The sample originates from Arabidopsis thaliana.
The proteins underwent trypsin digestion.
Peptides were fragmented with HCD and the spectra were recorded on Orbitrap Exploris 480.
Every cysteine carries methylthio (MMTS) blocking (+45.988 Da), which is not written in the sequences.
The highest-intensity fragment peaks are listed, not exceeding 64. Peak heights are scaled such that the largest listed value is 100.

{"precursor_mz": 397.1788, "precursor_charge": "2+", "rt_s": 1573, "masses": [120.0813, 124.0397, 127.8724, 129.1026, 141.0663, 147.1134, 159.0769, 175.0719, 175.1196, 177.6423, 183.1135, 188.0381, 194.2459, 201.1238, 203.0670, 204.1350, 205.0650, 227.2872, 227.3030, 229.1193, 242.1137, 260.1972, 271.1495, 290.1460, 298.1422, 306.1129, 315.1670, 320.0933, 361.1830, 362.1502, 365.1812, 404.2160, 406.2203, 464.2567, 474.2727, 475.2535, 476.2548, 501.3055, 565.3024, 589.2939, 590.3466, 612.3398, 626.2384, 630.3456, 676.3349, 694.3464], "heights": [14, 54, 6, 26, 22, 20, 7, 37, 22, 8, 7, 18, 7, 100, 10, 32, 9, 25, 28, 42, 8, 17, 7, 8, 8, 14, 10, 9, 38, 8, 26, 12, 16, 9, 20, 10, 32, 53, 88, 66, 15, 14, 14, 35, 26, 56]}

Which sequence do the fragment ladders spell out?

Precursor m/z 397.1788 at 2+ works out to 792.343 Da neutral mass.

y ions, from the C-terminus, starting at water plus a proton (19.018):
y1 175.1196: +156.1018 = R
y2 290.1460: +115.0264 = D
y3 361.1830: +71.0370 = A
y4 474.2727: +113.0897 = L/I
y5 589.2939: +115.0212 = D
From the last y ion to the intact peptide (MH+): 204.06 = a mass that would fit G + M(+15.99)

b ladder, read from the N-terminal end, beginning with a proton (1.007):
b2 205.0650: +204.0577 = a mass that would fit G + M(+15.99)
b3 320.0933: +115.0283 = D

Together the steps give (204.0577 Da)DLADR, with each open stretch written as its mass. Read L as L or I.

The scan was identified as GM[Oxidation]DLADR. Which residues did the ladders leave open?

Gap 204.0577 -> GM[Oxidation] (204.057)
The peptide's calculated mass is 792.344 Da.

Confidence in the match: near certain, 99%
Explained peaks:
141.0663 b2-CH4SO+
175.1196 y1+
205.0650 b2+
229.1193 y4-NH3++
290.1460 y2+
320.0933 b3+
361.1830 y3+
365.1812 precursor-CH4SO++
474.2727 y4+
589.2939 y5+